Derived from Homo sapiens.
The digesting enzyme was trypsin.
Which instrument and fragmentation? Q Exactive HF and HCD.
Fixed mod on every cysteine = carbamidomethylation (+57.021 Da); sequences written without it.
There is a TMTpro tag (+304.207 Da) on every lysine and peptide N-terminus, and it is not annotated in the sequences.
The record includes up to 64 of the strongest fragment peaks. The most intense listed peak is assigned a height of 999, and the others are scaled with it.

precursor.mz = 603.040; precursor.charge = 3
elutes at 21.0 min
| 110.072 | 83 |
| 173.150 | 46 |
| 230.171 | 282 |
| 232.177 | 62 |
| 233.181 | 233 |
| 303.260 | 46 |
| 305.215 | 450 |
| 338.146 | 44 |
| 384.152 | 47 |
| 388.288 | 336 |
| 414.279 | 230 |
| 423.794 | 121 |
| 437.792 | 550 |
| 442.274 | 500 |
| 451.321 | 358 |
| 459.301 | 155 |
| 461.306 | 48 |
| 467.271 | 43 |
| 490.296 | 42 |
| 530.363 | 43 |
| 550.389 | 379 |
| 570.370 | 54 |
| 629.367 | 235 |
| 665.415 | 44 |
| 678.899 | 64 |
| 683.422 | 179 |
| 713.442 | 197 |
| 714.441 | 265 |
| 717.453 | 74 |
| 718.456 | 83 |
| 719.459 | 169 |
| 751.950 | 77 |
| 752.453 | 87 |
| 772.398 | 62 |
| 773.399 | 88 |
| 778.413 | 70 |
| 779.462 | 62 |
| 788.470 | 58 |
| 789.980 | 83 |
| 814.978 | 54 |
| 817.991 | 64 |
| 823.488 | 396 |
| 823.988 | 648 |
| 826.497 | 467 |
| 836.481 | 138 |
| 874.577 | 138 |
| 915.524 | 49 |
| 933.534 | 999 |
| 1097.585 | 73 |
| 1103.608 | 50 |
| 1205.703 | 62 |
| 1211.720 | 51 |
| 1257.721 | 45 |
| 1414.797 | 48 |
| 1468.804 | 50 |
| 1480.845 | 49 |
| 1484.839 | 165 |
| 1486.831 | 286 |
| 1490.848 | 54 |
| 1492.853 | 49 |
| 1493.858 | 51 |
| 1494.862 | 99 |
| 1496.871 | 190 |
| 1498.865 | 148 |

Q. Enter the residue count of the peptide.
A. Its length is 9 residues.

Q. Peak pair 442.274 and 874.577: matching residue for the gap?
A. The spacing comes out at 432.303. That corresponds to lysine (K) with a TMTpro tag, residue mass 432.302.

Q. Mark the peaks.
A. 451.321 = y1 +K, 550.389 = y2 +V, 665.415 = y3 +D, 779.462 = y5 +GG, 836.481 = y6 +G, 933.534 = y7 +P, 467.271 = y7++, 683.422 = y8++ +K, 442.274 = b1 +H, 874.577 = b2 +K, 437.792 = b2++, 1257.721 = b7, 629.367 = b7++, 678.899 = b8++ +V, 915.524 = y7-H2O, 414.279 = a1, 384.152 = int. PGGGD, 110.072 = imm. H, 305.215 = intact tag

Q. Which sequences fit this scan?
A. HKPGGGDVK
Posterior probability: 99%

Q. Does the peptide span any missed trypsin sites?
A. Missed sites: 0.

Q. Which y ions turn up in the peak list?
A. y1, y2, y3, y5, y6, y7 and y8.